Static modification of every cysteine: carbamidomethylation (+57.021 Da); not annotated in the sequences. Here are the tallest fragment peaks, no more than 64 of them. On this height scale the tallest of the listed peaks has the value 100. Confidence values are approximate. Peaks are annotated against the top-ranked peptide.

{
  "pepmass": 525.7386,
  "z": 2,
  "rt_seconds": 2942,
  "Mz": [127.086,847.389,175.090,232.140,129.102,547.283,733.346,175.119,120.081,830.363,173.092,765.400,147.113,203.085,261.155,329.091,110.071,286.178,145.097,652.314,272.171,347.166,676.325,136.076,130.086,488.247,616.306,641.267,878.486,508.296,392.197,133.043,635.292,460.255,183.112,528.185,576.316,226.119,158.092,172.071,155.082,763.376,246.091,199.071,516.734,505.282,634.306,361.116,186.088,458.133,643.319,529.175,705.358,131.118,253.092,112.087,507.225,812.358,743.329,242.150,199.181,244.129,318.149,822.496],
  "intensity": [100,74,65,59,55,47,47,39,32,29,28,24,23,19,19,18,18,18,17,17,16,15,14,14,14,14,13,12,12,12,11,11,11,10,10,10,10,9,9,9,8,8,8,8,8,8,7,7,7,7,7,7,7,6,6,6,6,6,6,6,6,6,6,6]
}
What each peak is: 147.113 y1 +K, 261.155 y2 +N, 392.197 y3 +M, 505.282 y4 +L, 576.316 y5 +A, 705.358 y6 +E, 186.088 b2 +QG, 129.102 y1-18, 130.086 y1-17, 244.129 y2-17, 329.091 b3-17, 458.133 b4-17, 528.185 b5-18, 529.175 b5-17, 641.267 b6-18, 158.092 a2, 516.734 parent-18^2+, 361.116 internal-CEA, 133.043 immonium C(cam)
Call: QGCEALMNK
Match confidence: 99%
Mods: only the fixed ones; Precursor error: -0.7 ppm; Share of listed intensity explained: 22%; Precursor neutral mass: 1049.463 Da
Probably mixed in: AMNGESLDGR [z=2] - 175.119 y1, 203.085 b2, 232.140 y2, 347.166 y3, 547.283 y5, 676.325 y6, 733.346 y7, 847.389 y8

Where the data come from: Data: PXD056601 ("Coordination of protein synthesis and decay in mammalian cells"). The sample originates from Mus musculus. Protease for the digest: trypsin. Acquisition details: instrument Orbitrap Exploris 480, fragmentation HCD.